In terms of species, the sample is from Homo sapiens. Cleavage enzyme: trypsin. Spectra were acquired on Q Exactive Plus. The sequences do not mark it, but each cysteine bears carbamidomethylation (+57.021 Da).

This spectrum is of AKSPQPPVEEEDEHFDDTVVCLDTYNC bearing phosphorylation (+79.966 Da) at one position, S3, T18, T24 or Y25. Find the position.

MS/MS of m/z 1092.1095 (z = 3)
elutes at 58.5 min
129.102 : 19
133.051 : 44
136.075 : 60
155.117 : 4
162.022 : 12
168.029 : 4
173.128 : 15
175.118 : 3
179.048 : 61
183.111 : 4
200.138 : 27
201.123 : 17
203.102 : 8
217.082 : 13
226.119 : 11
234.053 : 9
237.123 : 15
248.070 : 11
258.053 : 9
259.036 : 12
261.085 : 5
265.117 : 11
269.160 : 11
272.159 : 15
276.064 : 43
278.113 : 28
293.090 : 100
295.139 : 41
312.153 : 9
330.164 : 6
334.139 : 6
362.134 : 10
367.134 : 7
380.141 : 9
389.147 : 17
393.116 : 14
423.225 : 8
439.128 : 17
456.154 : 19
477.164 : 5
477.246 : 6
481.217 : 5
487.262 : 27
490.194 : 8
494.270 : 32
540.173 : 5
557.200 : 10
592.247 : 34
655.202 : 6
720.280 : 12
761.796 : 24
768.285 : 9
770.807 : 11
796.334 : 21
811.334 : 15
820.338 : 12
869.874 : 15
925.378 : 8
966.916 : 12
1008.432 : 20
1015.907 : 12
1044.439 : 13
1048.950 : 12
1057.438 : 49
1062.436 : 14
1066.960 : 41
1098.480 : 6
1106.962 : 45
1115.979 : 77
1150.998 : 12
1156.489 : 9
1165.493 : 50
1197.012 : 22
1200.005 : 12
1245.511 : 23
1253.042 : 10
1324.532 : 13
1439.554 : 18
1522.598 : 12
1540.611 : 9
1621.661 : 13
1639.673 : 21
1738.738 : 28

The peptide is AKS[Phospho]PQPPVEEEDEHFDDTVVCLDTYNC; the site is S3. The fragment evidence, b5 at 592.247, b17++ at 1015.907 and y13 at 1621.661, agrees with S3 but not with T18. b5 at 592.247, b20++ at 1165.493 and b21++ at 1245.511 can be explained by S3 but not by T24. A fit to b5 at 592.247, b20++ at 1165.493 and b21++ at 1245.511 is obtained with S3 and not with Y25.

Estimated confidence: near certain
Peak assignments: [(136.075, "immonium Y"), (173.128, "int. TV-CO"), (179.048, "y1"), (183.111, "b2-NH3"), (200.138, "b2"), (201.123, "int. TV"), (217.082, "int. DT"), (226.119, "int. PQ"), (237.123, "int. TY-CO"), (265.117, "int. TY"), (269.160, "b3-H3PO4"), (276.064, "y2-NH3"), (278.113, "int. YN"), (293.090, "y2"), (312.153, "int. LDT-H2O"), (330.164, "int. LDT"), (362.134, "int. DTY-H2O"), (367.134, "b3"), (380.141, "int. DTY"), (389.147, "int. CLD"), (393.116, "int. S[Phospho]PQ"), (423.225, "int. PPVE"), (439.128, "y3-NH3"), (456.154, "y3"), (490.194, "int. CLDT"), (494.270, "b5-H3PO4"), (540.173, "y4-NH3"), (557.200, "y4"), (592.247, "b5"), (655.202, "y5-NH3"), (768.285, "y6-NH3"), (966.916, "b17-H3PO4++"), (1015.907, "b17++"), (1066.960, "b19-H3PO4++"), (1106.962, "b19-H2O++"), (1156.489, "b20-H2O++"), (1165.493, "b20++"), (1245.511, "b21++"), (1253.042, "b22-H3PO4++"), (1621.661, "y13")]